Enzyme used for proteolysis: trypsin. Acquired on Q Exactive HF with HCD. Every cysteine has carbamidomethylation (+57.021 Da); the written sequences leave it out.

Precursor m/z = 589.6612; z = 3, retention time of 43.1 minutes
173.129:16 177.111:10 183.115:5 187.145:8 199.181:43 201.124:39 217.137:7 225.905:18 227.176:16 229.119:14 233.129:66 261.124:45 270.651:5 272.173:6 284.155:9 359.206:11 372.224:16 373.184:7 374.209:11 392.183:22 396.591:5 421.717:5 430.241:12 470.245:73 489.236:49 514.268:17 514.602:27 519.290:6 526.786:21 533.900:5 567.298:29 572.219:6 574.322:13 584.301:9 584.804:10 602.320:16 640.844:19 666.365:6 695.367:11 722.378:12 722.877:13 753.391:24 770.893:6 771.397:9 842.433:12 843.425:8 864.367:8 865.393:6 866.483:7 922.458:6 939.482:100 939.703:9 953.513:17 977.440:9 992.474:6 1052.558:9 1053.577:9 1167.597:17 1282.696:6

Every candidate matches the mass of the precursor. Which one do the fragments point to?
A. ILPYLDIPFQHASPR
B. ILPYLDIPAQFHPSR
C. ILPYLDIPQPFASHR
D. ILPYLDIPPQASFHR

A

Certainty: 99%
Peak annotations: 199.181: a2+; 201.124: int. LD-CO; 227.176: b2+; 229.119: int. LD; 233.129: int. PY-CO; 261.124: int. PY; 272.173: y2+; 284.155: y5++; 359.206: y3+; 374.209: int. LPY; 392.183: int. YLD; 421.717: y7++; 430.241: y4+; 470.245: y8++; 489.236: int. PYLD; 514.268: y13+++; 514.602: y13+++ M+1; 526.786: y9++; 567.298: y5+; 584.301: y10++; 584.804: y10++ M+1; 602.320: int. PYLDI; 640.844: y11++; 695.367: y6+; 722.378: y12++; 722.877: y12++ M+1; 770.893: y13++; 771.397: y13++ M+1; 842.433: y7+; 922.458: y8-NH3+; 939.482: y8+; 1052.558: y9+; 1167.597: y10+